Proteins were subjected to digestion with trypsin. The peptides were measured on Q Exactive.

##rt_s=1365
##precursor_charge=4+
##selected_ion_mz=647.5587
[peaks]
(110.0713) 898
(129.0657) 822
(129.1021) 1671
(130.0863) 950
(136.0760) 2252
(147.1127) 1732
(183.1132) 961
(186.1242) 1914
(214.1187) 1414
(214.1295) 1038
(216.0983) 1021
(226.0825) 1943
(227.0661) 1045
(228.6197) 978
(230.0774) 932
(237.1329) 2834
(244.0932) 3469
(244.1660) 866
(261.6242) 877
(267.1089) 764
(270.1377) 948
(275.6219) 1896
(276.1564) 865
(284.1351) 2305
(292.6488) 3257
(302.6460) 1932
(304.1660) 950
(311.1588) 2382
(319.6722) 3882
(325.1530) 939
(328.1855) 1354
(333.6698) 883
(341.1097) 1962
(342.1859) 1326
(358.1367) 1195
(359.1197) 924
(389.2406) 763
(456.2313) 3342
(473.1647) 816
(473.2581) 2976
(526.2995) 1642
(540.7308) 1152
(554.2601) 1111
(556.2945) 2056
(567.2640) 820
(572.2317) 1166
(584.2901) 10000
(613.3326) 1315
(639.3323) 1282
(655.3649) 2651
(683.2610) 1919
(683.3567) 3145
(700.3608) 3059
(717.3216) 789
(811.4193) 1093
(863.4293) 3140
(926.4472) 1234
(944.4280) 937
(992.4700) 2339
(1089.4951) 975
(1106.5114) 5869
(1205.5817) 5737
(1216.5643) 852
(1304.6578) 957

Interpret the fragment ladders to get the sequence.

Precursor: m/z 647.5587; charge: 4+; neutral mass: 2586.206 Da.

With water plus a proton (19.018) as the starting point, the y ladder from the C-terminus reads:
y1 147.1127: +128.0949 = K
y2 276.1564: +129.0437 = E
y3 389.2406: +113.0842 = L/I
y4 526.2995: +137.0589 = H
y5 613.3326: +87.0331 = S
y6 700.3608: +87.0282 = S
y7 863.4293: +163.0685 = Y
y8 992.4700: +129.0407 = E
y9 1106.5114: +114.0414 = N
y10 1205.5817: +99.0703 = V
y11 1304.6578: +99.0761 = V
From the last y ion up to MH+: 1282.56 = a gap of unknown composition

The b series goes from the N-terminus, and its starting value is a proton (1.007):
b2 214.1295: +213.1222 = a gap consistent with G + R, or N + V
b3 342.1859: +128.0564 = Q
b4 456.2313: +114.0454 = N
b5 584.2901: +128.0588 = Q
b6 683.3567: +99.0666 = V
b7 811.4193: +128.0626 = Q
b8 926.4472: +115.0279 = D

b 926.4472 plus y 1304.6578 differs from the neutral mass plus two protons by 357.12 = a gap of unknown composition

Result: (213.1222 Da)QNQVQD(357.12 Da)VVNEYSSHLEK, incomplete where a mass is shown. Read L as L or I.

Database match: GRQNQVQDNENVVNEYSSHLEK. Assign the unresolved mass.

213.1222 Da is GR, whose residues add up to 213.123.
357.12 Da is NEN, whose residues add up to 357.128.
The peptide's calculated mass is 2586.206 Da.

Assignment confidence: near certain, 99%
Fragment annotation: 110.0713 imm H; 129.1021 y(1)-H2O; 130.0863 y(1)-NH3; 136.0760 imm Y; 147.1127 y(1); 186.1242 int. NV-CO; 214.1187 int. NV; 214.1295 b(2); 216.0983 int. QD-CO; 228.6197 b(4)++; 230.0774 int. DN; 244.0932 int. QD; 276.1564 y(2); 284.1351 b(5)-NH3++; 292.6488 b(5)++; 333.6698 b(6)-NH3++; 341.1097 int. DNE-H2O; 342.1859 b(3); 358.1367 int. QDN; 359.1197 int. DNE; 389.2406 y(3); 456.2313 b(4); 473.1647 int. DNEN; 526.2995 y(4); 556.2945 a(5); 567.2640 b(5)-NH3; 584.2901 b(5); 613.3326 y(5); 655.3649 a(6); 683.3567 b(6); 700.3608 y(6); 811.4193 b(7); 863.4293 y(7); 926.4472 b(8); 944.4280 b(16)++; 992.4700 y(8); 1089.4951 y(9)-NH3; 1106.5114 y(9); 1205.5817 y(10); 1304.6578 y(11)